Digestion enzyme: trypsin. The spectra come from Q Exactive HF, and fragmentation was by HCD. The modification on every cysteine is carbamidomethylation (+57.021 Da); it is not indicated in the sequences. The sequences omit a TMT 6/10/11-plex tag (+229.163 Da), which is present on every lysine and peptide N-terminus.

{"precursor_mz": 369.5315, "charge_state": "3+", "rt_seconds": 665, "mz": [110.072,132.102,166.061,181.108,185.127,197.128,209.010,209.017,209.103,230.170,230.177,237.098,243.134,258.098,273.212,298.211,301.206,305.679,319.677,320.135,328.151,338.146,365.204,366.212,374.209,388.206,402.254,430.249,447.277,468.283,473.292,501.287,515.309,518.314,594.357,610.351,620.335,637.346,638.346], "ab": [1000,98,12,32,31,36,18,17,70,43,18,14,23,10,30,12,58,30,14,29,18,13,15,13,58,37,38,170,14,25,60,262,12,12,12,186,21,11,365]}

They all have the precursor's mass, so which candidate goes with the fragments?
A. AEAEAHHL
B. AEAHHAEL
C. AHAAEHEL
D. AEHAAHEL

AEAHHAEL (B). For the b and y ions, the match counts are 4 for A, 7 for B, 2 for C and 5 for D.

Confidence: very strong, 99%
Ion assignments:
132.102 y1
301.206 b1
430.249 b2
501.287 b3
638.346 b4
319.677 b4^2
388.206 b5^2
243.134 y2-18
620.335 b4-18
273.212 a1
402.254 a2
473.292 a3
610.351 a4
181.108 AH-28 internal
209.103 AH internal
320.135 EAH-18 internal
338.146 EAH internal
110.072 imm(H)
230.170 whole tag